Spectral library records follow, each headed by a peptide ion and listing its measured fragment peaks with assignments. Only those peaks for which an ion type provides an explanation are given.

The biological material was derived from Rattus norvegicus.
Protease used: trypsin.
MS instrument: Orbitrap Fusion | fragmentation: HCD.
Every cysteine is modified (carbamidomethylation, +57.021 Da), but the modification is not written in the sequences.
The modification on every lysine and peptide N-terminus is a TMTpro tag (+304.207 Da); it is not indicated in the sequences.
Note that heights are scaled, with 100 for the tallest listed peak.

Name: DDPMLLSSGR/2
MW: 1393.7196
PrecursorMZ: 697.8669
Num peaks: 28
158.092 4 y1-NH3
175.119 5 y1
201.106 2 int(PM-CO)
229.101 7 int(PM)
232.140 2 y2
302.146 2 y3-NH3
319.172 2 y3
342.184 9 int(PML)
344.128 1 int(DPM)
389.178 2 y4-NH3
406.205 4 y4
420.241 8 b1
455.268 3 int(PMLL)
502.262 1 y5-NH3
519.289 2 y5
535.268 27 b2
542.301 2 int(PMLLS)
632.321 3 b3
632.372 2 y6
735.366 2 a4
763.361 10 b4
842.455 6 y8-H2O
843.442 2 y8-NH3
848.450 1 a5
860.465 100 y8
876.446 5 b5
975.493 8 y9
989.528 1 b6
Estimated confidence: confident

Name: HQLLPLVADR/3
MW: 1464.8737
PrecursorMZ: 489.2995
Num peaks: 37
157.109 2 y1-H2O
158.093 7 y1-NH3
175.119 48 y1
183.149 26 int(LP-CO)
185.165 2 int(LV-CO)
211.144 30 int(LP)
213.160 2 int(LV)
214.155 3 int(QL-CO)
221.640 14 b1++
242.150 2 int(QL)
273.119 5 y2-NH3
285.670 95 b2++
286.140 2 int(VAD)
290.146 2 y2
305.214 11 tag ion
310.212 10 int(PLV)
335.698 2 y6++
342.211 10 b3++
344.156 5 y3-NH3
361.183 7 y3
381.250 4 int(PLVA)
414.278 25 a1
442.273 100 b1
443.226 3 y4-NH3
460.252 19 y4
496.277 4 int(PLVAD)
542.338 3 a2
570.332 28 b2
573.336 13 y5
652.378 2 y6-H2O
653.359 3 y6-NH3
655.422 3 a3
670.389 50 y6
683.416 6 b3
783.472 5 y7
896.556 1 y8
897.559 1 y8 iso1
Estimated confidence: confident